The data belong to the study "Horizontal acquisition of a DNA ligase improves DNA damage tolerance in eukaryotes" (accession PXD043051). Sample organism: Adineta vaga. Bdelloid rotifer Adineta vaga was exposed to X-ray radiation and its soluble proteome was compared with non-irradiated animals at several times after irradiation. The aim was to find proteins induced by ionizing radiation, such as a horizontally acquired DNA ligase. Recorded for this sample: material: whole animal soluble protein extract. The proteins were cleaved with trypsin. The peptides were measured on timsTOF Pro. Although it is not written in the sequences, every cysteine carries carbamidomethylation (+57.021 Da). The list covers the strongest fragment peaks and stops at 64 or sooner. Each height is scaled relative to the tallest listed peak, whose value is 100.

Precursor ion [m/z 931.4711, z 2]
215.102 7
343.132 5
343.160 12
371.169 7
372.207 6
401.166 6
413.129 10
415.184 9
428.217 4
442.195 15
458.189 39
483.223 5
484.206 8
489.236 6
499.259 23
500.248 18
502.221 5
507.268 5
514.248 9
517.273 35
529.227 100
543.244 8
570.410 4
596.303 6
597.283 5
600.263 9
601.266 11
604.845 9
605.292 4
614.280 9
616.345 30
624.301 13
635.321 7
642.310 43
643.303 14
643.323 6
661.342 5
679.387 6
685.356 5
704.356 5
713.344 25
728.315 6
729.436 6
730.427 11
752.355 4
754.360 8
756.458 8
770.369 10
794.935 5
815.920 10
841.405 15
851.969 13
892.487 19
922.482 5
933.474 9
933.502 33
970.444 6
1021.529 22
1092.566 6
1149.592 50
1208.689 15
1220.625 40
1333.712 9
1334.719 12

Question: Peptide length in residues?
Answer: Peptide length = 17 residues.

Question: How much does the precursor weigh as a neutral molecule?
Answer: A neutral mass of 1860.928 Da follows from (m/z − 1.00728) × 2.

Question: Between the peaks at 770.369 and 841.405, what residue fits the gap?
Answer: Subtraction gives 71.036, which matches the residue mass of alanine (A) (71.037).

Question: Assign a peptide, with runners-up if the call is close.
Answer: DVQDAIAGAEYLVQQNK, confident

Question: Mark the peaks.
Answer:
m/z 215.102: b2
m/z 343.160: b3
m/z 371.169: internal QQN
m/z 428.217: internal QDAI
m/z 458.189: b4
m/z 499.259: y4-H2O
m/z 500.248: y4-NH3
m/z 517.273: y4
m/z 529.227: b5
m/z 616.345: y5
m/z 624.301: b6-H2O
m/z 642.310: b6
m/z 685.356: a7
m/z 713.344: b7
m/z 729.436: y6
m/z 752.355: b8-H2O
m/z 770.369: b8
m/z 815.920: y15-NH3^2
m/z 841.405: b9
m/z 892.487: y7
m/z 970.444: b10
m/z 1021.529: y8
m/z 1092.566: y9
m/z 1149.592: y10
m/z 1220.625: y11
m/z 1333.712: y12
m/z 1334.719: y12 isotope